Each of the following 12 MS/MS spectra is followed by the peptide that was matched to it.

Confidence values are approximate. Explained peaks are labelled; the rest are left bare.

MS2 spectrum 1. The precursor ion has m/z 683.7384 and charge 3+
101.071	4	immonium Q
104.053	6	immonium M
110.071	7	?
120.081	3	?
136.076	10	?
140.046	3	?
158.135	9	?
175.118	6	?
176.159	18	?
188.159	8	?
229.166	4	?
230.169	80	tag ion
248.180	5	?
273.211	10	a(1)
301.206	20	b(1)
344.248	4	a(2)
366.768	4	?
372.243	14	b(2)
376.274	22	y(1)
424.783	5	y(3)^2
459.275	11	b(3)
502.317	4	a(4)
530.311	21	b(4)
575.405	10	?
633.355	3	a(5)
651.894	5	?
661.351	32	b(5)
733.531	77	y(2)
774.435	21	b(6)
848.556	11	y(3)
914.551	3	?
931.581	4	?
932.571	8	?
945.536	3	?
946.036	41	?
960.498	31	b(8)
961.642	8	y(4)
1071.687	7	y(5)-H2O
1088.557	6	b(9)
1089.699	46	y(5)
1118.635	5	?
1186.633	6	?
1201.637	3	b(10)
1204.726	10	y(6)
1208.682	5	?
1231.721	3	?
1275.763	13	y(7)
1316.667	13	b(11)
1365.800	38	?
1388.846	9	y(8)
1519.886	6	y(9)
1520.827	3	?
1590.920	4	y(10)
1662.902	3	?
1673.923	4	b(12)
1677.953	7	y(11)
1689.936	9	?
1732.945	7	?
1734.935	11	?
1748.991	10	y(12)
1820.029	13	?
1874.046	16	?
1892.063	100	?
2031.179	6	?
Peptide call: (tmt)-AASAMLADQIDK(tmt)K(tmt), probability 0.99
Calculated mass: 2048.1908 Da
Precursor mass error: +1.2 ppm
Matched intensity: 58%
Source protein: Gelsolin-like domain-containing protein (NEMVEDRAFT_v1g113215, A7SCC4)
Taxon: Nematostella vectensis

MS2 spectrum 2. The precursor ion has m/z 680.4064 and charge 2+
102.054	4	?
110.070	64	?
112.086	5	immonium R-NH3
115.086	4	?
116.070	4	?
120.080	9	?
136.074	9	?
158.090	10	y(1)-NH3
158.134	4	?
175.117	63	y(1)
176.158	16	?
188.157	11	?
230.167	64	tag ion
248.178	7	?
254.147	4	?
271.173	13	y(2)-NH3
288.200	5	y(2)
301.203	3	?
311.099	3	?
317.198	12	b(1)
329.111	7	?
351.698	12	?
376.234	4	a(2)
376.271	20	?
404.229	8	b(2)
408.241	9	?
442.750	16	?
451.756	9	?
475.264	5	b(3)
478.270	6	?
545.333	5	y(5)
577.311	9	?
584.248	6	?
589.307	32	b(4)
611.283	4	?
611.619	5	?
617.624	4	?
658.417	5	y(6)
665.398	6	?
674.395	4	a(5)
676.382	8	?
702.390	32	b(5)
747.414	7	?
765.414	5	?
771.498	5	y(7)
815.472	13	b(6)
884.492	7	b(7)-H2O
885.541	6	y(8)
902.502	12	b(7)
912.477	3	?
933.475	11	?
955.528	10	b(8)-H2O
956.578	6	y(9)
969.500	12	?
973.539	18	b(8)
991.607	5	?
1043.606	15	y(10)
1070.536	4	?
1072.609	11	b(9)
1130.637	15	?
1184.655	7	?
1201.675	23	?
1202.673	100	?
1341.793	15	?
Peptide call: (tmt)-SSANILSAVIR, probability 0.99
Calculated mass: 1358.8085 Da
Precursor mass error: -7.5 ppm
Matched intensity: 44%
Source protein: Thioredoxin domain-containing protein (NEMVEDRAFT_v1g233976, A7RH97)
Taxon: Nematostella vectensis

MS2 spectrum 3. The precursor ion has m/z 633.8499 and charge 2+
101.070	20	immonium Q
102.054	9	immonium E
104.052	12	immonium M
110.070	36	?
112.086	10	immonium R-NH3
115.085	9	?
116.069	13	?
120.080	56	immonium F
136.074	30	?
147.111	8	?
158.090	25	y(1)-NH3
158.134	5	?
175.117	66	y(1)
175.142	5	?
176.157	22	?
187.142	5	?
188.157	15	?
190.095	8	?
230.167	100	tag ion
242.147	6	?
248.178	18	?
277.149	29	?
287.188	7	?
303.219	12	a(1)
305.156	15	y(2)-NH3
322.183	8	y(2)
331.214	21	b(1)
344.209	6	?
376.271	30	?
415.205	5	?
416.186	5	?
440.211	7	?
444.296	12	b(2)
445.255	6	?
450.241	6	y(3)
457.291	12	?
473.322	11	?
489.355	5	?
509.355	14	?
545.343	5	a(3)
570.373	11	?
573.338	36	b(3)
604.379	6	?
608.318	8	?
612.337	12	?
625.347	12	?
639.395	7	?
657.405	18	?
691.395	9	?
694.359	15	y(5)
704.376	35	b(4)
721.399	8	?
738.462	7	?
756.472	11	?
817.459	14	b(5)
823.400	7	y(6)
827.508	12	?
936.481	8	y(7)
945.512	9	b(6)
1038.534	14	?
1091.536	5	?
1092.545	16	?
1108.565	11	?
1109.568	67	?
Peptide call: (tmt)-TIEMLQFR, probability 0.90
Calculated mass: 1265.7005 Da
Precursor mass error: -12.0 ppm
Matched intensity: 48%
Source protein: Fibronectin type-III domain-containing protein (NEMVEDRAFT_v1g197962, A7RJC2)
Taxon: Nematostella vectensis

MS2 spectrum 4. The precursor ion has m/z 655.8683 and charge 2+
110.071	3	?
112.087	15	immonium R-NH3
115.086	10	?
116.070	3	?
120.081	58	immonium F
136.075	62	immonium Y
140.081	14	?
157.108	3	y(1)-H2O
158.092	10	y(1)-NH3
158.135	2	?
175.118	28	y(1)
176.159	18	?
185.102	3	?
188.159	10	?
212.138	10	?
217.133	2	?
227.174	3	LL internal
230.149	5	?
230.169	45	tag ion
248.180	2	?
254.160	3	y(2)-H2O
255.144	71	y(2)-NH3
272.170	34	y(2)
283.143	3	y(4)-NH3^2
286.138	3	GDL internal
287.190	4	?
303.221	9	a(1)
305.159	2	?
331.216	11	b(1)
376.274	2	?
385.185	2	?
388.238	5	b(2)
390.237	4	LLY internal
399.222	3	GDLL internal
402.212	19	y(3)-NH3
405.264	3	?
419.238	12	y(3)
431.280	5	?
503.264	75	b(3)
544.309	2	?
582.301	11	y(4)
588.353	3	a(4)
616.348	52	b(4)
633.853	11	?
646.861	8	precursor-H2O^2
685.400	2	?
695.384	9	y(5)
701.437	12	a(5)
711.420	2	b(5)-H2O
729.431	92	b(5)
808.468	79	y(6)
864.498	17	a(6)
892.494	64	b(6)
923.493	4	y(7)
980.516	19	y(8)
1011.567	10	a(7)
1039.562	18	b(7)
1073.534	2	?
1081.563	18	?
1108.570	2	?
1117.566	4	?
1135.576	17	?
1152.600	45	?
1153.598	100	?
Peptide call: (tmt)-TGDLLYFPR, probability 0.99
Calculated mass: 1309.7233 Da
Precursor mass error: -1.0 ppm
Matched intensity: 74%
Source protein: Bifunctional lysine-specific demethylase and histidyl-hydroxylase (NEMVEDRAFT_v1g230798, A7SRW5)
Taxon: Nematostella vectensis

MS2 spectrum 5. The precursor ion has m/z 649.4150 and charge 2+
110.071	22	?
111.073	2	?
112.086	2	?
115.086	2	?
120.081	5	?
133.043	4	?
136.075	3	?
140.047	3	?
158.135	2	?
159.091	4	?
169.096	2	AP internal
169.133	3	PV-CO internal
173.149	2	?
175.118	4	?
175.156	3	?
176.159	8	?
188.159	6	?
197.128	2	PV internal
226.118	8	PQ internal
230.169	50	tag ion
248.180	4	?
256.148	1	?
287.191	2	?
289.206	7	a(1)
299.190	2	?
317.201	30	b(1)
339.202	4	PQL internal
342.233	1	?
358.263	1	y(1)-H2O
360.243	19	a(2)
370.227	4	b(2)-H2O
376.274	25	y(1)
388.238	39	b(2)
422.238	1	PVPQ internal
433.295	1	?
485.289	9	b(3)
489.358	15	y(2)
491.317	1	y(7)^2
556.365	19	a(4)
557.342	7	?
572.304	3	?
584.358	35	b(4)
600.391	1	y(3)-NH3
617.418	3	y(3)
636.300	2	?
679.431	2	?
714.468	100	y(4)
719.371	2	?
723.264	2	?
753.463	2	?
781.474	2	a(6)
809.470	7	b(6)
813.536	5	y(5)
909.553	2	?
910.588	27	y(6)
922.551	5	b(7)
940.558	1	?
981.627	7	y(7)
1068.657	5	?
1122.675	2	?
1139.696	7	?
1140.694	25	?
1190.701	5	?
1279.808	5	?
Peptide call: (tmt)-SAPVPQLK(tmt), probability 0.99
Calculated mass: 1296.8171 Da
Precursor mass error: -1.3 ppm
Matched intensity: 73%
Source protein: Store-operated calcium entry-associated regulatory factor (NEMVEDRAFT_v1g76541, A7RK00)
Taxon: Nematostella vectensis

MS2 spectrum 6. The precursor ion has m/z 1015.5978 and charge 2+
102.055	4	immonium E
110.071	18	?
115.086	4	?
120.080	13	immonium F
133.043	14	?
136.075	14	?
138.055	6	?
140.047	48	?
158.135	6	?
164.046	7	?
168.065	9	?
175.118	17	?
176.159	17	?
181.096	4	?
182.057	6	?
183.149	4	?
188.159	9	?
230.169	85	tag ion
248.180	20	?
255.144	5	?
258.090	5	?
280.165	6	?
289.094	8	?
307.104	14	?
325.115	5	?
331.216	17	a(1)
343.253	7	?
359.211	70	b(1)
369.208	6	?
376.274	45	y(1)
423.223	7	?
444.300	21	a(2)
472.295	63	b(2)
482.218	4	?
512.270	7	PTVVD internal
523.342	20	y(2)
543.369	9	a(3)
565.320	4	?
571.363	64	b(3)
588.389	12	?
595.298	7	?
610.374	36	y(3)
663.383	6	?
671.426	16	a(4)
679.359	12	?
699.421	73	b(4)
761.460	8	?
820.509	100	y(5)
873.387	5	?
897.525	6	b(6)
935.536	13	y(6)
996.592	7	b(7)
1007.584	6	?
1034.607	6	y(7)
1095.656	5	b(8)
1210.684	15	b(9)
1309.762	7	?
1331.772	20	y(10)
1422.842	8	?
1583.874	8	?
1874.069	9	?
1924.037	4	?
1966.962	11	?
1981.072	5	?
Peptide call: (tmt)-EIVQPTVVDPISFK(tmt), probability 0.99
Calculated mass: 2029.1865 Da
Precursor mass error: -2.7 ppm
Matched intensity: 65%
Source protein: methylenetetrahydrofolate reductase (NADPH) (NEMVEDRAFT_v1g234844, A7S360)
Taxon: Nematostella vectensis

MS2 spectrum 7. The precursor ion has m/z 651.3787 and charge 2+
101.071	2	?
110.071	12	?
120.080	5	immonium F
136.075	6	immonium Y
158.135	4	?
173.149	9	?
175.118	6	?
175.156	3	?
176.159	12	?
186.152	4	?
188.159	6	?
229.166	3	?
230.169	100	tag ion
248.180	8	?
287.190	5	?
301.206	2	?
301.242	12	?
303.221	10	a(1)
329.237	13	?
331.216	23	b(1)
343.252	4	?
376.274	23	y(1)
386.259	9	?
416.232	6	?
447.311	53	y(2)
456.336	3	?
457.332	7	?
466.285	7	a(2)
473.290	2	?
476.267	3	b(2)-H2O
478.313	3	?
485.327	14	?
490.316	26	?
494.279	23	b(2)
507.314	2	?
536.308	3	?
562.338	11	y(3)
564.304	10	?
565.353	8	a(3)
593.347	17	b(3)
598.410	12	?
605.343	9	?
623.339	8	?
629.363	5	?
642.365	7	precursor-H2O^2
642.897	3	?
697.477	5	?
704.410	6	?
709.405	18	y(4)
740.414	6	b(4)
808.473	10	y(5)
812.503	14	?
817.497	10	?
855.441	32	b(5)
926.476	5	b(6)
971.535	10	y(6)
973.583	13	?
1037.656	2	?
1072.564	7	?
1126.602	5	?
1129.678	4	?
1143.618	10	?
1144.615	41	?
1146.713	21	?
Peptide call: (tmt)-TYVFDAK(tmt), probability 0.99
Calculated mass: 1300.7433 Da
Precursor mass error: -0.3 ppm
Matched intensity: 51%
Source protein: Sigma non-opioid intracellular receptor 1 (NEMVEDRAFT_v1g239974, A7RQH9)
Taxon: Nematostella vectensis

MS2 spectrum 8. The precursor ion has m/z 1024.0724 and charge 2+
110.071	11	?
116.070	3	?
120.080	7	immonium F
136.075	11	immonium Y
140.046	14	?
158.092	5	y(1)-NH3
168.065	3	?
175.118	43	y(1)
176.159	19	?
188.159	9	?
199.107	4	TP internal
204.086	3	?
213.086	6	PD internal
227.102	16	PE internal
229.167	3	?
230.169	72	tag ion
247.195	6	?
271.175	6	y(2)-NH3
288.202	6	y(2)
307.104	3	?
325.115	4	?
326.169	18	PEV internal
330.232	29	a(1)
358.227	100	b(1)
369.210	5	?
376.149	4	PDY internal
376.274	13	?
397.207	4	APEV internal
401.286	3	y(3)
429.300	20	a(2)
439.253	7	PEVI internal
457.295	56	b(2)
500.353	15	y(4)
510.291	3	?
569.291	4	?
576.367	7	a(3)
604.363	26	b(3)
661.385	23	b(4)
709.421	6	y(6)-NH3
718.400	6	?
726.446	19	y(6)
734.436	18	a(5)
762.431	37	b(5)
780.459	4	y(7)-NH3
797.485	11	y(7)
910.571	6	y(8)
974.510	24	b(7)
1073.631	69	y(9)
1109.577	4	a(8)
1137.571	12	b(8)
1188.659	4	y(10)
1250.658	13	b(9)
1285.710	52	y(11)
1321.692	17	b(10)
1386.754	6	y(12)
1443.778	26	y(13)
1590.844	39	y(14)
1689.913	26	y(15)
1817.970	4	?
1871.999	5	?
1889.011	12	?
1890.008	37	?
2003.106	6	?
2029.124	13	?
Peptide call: (tmt)-QVFGTPDYLAPEVILR, probability 0.99
Calculated mass: 2046.1353 Da
Precursor mass error: -2.5 ppm
Matched intensity: 83%

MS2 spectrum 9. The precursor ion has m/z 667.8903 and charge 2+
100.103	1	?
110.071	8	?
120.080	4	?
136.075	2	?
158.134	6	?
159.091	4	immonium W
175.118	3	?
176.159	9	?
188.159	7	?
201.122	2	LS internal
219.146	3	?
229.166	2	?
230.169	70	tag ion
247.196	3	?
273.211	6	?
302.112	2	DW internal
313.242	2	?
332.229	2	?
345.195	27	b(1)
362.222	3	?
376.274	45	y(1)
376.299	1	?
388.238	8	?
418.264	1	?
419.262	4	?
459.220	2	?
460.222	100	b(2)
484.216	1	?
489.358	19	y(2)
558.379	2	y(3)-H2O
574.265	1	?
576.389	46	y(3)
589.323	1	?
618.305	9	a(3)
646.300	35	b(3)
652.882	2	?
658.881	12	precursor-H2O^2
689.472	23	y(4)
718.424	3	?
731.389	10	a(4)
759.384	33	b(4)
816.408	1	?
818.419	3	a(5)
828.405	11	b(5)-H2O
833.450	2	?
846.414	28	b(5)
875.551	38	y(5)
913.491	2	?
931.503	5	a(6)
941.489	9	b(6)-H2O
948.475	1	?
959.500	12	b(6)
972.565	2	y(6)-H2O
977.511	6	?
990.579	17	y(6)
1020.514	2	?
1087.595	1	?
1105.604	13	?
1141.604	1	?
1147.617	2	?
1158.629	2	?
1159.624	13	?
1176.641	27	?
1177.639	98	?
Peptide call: (tmt)-DDWLSLK(tmt), probability 0.99
Calculated mass: 1333.7647 Da
Precursor mass error: +1.0 ppm
Matched intensity: 69%
Source protein: Sodium/potassium-transporting ATPase subunit beta-1-interacting protein (NEMVEDRAFT_v1g222368, A7T4W4)
Taxon: Nematostella vectensis

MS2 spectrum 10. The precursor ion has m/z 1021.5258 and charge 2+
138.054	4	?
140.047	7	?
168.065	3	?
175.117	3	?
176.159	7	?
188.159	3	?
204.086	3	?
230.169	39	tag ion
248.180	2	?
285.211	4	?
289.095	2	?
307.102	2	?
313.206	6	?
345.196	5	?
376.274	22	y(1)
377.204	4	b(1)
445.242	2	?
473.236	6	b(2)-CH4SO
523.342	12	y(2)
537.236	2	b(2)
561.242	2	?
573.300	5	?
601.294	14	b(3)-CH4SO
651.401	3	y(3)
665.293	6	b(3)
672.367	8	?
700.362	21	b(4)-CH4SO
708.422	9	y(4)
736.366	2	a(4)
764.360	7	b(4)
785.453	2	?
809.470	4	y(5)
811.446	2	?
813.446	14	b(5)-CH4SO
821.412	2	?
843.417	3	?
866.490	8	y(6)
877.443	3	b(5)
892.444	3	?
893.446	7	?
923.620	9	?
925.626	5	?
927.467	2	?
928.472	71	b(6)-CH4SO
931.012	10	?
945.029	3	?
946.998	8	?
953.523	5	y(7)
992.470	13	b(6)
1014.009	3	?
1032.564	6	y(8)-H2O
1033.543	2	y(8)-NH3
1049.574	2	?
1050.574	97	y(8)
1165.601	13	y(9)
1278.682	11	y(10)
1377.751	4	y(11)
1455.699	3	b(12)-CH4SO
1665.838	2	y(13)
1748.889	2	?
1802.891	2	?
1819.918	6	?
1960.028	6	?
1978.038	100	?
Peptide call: (tmt)-M(ox)C(cam)QVIDPSGTGQFK(tmt), probability 0.99
Calculated mass: 2041.0378 Da
Precursor mass error: -0.4 ppm
Matched intensity: 62%
Source protein: EF-hand domain-containing protein (NEMVEDRAFT_v1g209417, A7SAV1)
Taxon: Nematostella vectensis

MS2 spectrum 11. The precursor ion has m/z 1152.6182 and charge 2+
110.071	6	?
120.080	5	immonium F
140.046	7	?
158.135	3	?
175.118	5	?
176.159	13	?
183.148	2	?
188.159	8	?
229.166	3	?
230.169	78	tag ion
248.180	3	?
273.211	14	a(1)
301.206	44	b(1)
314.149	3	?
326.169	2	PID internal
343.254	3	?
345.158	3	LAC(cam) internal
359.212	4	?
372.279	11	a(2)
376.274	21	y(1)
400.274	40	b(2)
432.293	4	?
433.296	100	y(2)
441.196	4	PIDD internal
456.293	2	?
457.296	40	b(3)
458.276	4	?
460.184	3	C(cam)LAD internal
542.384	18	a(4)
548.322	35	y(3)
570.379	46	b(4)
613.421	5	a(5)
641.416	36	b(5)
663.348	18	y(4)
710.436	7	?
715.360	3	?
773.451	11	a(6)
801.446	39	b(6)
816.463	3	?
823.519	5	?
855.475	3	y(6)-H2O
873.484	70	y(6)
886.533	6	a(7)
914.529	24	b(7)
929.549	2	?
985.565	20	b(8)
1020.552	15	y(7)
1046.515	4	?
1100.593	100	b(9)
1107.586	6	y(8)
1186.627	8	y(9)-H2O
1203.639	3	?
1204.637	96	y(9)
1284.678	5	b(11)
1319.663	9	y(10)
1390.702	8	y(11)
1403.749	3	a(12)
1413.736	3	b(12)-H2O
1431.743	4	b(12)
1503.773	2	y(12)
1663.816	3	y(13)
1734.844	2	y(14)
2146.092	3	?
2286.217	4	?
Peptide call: (tmt)-AVGLAC(cam)LADPSFPIDDGK(tmt), probability 0.99
Calculated mass: 2303.2237 Da
Precursor mass error: -0.8 ppm
Matched intensity: 90%
Source protein: Peptidase S1 domain-containing protein (NEMVEDRAFT_v1g229125, A7S0M2)
Taxon: Nematostella vectensis

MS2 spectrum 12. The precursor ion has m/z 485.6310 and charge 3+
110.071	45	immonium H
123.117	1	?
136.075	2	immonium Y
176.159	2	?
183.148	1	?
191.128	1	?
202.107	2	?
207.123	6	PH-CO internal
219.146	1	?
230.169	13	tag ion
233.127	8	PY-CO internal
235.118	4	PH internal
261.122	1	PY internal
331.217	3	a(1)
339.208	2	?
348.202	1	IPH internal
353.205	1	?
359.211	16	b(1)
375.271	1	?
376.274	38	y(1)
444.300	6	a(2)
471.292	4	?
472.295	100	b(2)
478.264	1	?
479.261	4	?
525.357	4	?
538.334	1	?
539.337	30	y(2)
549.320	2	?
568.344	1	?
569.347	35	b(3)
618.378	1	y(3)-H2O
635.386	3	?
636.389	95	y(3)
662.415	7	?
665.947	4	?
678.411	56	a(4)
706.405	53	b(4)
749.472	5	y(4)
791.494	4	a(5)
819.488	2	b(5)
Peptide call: (tmt)-EIPHLPYK(tmt), probability 0.99
Calculated mass: 1453.8699 Da
Precursor mass error: +0.9 ppm
Matched intensity: 92%
Source protein: Uncharacterized protein (NEMVEDRAFT_v1g233881, A7RFJ9)
Taxon: Nematostella vectensis

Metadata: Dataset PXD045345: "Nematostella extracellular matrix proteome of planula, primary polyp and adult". Species sampled: Nematostella vectensis. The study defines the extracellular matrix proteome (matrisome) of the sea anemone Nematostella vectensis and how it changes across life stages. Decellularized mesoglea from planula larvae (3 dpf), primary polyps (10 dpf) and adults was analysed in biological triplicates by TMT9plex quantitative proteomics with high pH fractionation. Protein cleavage by trypsin. Which instrument? Q Exactive.